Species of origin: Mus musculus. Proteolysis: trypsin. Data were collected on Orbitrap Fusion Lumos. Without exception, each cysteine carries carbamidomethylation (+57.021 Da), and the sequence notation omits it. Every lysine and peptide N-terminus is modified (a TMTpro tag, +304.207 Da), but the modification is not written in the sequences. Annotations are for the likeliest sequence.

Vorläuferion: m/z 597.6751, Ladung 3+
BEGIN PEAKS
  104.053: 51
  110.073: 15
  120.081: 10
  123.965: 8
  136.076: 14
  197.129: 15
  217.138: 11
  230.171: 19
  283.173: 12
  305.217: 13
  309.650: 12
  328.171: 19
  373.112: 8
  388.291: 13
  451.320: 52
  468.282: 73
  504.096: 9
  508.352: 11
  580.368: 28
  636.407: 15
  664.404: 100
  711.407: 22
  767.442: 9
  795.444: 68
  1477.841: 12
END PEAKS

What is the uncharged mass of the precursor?
1790.003 Da; that is (m/z − 1.00728) times 3.

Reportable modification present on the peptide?
No, none.

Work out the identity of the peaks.
451.320 y1; 580.368 y2; 711.407 y3; 468.282 b1; 664.404 b3; 795.444 b4; 636.407 a3; 197.129 int(PV); 328.171 int(PVM); 104.053 Imm-M; 136.076 Imm-Y; 305.217 intact tag

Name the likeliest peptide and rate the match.
1. YPVMLTAMEK (high)

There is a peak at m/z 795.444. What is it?
The ion at m/z 795.444 is b4, corresponding to the first 4 residues (YPVM), charge 1+.